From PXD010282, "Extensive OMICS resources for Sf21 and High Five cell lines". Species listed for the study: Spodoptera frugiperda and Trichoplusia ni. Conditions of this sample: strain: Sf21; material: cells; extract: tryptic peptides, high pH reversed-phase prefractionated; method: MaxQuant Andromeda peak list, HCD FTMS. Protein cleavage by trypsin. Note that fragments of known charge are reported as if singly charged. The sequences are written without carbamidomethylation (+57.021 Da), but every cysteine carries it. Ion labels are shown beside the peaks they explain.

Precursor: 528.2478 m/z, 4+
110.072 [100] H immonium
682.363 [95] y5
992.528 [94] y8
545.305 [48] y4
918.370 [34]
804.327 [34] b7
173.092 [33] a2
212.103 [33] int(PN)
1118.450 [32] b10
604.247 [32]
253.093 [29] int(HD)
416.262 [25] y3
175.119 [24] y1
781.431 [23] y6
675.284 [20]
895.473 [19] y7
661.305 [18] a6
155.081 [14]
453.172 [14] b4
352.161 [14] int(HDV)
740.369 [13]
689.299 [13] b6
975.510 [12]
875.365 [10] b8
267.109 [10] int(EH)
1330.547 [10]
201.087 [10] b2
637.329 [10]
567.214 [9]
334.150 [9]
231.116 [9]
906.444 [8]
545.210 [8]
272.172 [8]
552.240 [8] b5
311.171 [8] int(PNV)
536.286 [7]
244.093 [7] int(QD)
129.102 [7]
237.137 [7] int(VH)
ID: AEHDVHDAQDPNVHELQR
Conf.: very high
Other possibilities: nothing close
Modifications: none | Chemical formula: C87H132N30O32 | Precursor mass error: -0.1 ppm | Share of listed intensity explained: 77% | Bonds covered: 13 of 17 | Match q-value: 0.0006 | Source protein: Integrator complex subunit 1 isoform X1 (LOC118275732, A0A9R0EVC6) | Protein positions: 1013-1030 | Organism: Spodoptera frugiperda | Neutral mass: 2108.962 Da